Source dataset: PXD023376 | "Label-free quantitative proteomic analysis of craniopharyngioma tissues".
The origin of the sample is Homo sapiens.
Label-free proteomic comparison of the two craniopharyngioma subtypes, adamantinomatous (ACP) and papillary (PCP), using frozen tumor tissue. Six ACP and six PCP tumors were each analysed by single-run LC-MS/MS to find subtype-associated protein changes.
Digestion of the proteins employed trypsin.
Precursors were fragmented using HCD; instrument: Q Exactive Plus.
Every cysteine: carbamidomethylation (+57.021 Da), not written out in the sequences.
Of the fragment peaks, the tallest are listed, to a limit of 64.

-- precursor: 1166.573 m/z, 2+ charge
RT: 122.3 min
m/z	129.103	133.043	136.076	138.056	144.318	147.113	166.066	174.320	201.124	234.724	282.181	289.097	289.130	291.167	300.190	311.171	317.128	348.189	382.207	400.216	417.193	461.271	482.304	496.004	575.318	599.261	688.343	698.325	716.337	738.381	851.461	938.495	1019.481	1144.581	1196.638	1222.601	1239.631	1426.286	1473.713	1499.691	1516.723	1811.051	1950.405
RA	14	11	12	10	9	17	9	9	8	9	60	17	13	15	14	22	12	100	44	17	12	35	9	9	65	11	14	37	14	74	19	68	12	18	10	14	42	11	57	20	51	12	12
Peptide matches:
- VSLAGACGVGGYGSRSLYN(deam)LGGSK via the M+1 peak - good, 90%
Mods: deamidation on N19
Molecular formula: C99H159N29O34S
Calculated monoisotopic mass: 2330.1325 Da
Bond coverage: 8 of 23
Protein: Keratin, type II cytoskeletal 5 (KRT5, P13647)
Protein positions: 49-72
Precursor neutral mass: 2331.131 Da (M+1 peak)
Stretches of unproven order: V1-L3, A4-G8, G10-Y12, G13-N19, G22-S23
Peak labels:
- 129.103: y1-H2O
- 133.043: immonium C(cam)
- 136.076: immonium Y
- 147.113: y1
- 201.124: int. SL
- 282.181: b3-H2O
- 289.097: int. GAC
- 291.167: y3
- 300.190: b3
- 317.128: int. CGV
- 348.189: y4
- 461.271: y5
- 688.343: a8
- 698.325: b8-H2O
- 716.337: b8
- 1222.601: y12-NH3
- 1239.631: y12
- 1499.691: y15-NH3
- 1516.723: y15